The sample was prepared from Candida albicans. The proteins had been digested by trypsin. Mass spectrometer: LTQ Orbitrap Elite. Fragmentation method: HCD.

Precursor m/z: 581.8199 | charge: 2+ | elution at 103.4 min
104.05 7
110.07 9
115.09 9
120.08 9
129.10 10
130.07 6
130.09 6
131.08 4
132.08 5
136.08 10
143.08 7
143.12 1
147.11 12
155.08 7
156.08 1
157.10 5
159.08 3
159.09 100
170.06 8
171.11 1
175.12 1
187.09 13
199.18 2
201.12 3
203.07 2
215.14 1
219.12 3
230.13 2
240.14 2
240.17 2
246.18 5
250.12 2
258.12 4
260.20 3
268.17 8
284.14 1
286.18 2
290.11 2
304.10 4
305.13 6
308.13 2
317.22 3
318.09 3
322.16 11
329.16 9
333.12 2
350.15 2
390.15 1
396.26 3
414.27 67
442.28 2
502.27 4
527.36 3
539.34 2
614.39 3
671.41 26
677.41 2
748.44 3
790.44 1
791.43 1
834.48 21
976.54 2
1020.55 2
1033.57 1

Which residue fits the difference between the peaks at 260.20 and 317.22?
The difference is 57.02, which corresponds to glycine (G), residue mass 57.02.

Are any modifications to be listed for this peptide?
No.

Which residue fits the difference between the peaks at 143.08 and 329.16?
For a gap of 186.08, the match is tryptophan (W), with residue mass 186.08.

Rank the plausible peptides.
AAWYGSIPGLK (99%)

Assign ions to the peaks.
147.11	y_1
260.20	y_2
317.22	y_3
414.27	y_4
527.36	y_5
614.39	y_6
671.41	y_7
834.48	y_8
1020.55	y_9
143.08	b_2
329.16	b_3
129.10	y_1-H2O
130.09	y_1-NH3
396.26	y_4-H2O
502.27	y_9-NH3++
115.09	a_2
143.12	int GL-CO
155.08	int PG
171.11	int GL
201.12	int SI
230.13	int AW-CO
258.12	int AW
268.17	int IPG
290.11	int YGS-H2O
308.13	int YGS
322.16	int WY-CO
350.15	int WY
136.08	Y immonium
159.09	W immonium

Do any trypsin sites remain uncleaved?
No, none.

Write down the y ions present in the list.
y1, y2, y3, y4, y5, y6, y7, y8 and y9.